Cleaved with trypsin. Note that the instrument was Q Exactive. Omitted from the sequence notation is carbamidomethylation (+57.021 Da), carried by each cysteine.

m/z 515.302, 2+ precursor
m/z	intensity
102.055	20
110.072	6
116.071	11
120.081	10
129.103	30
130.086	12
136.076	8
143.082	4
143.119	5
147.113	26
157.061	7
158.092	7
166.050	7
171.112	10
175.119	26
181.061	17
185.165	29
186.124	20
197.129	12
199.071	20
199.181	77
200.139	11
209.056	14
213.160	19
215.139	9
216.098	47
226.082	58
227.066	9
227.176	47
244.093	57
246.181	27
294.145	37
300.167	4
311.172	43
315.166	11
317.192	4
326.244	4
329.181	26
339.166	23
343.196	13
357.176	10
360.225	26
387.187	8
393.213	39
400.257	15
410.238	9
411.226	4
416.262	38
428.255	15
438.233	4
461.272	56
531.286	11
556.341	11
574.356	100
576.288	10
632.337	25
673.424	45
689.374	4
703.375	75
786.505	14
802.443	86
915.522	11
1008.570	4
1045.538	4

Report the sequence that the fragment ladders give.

From precursor m/z 515.302 and charge 2+, the neutral mass comes to 1028.589 Da.

y ions: C-terminus first, starting mass water plus a proton (19.018):
y1 147.113: +128.095 = K
y2 246.181: +99.068 = V
y3 360.225: +114.044 = N
y4 461.272: +101.047 = T
y5 574.356: +113.084 = L/I
y6 673.424: +99.068 = V
y7 786.505: +113.081 = L/I
Whole peptide (MH+) minus the last y ion: 243.09 = a gap that fits D + Q, or E + N, or G + W (order open)

b series, N-terminal end first, starting from the mass of a proton (1.007):
b2 244.093: +243.086 = a gap that fits D + Q, or E + N, or G + W (order open)
b3 357.176: +113.083 = L/I

Result: (243.086 Da)LVLTNVK, incomplete where a mass is shown. Leu and Ile weigh the same, so both are written L.

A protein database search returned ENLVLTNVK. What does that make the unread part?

243.086 = EN (calculated 243.086)
Peptide mass: 1028.587 Da (calculated).

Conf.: very strong
Assigned peaks: 102.055: a1, 129.103: y1-H2O, 130.086: y1-NH3, 147.113: y1, 185.165: internal LV-CO, 197.129: internal LT-H2O, 213.160: internal LV, 215.139: internal LT, 216.098: a2, 226.082: b2-H2O, 227.066: b2-NH3, 244.093: b2, 246.181: y2, 315.166: internal TNV, 329.181: a3, 339.166: b3-H2O, 343.196: y3-NH3, 357.176: b3, 360.225: y3, 438.233: b4-H2O, 461.272: y4, 556.341: y5-H2O, 574.356: y5, 673.424: y6, 786.505: y7
Likely interfering peptide: ILVATDVAAR (2+, m/z 514.81): 175.119: y1, 227.176: b2, 317.192: y3, 326.244: b3, 416.262: y4, 531.286: y5, 632.337: y6, 703.375: y7, 802.443: y8, 915.522: y9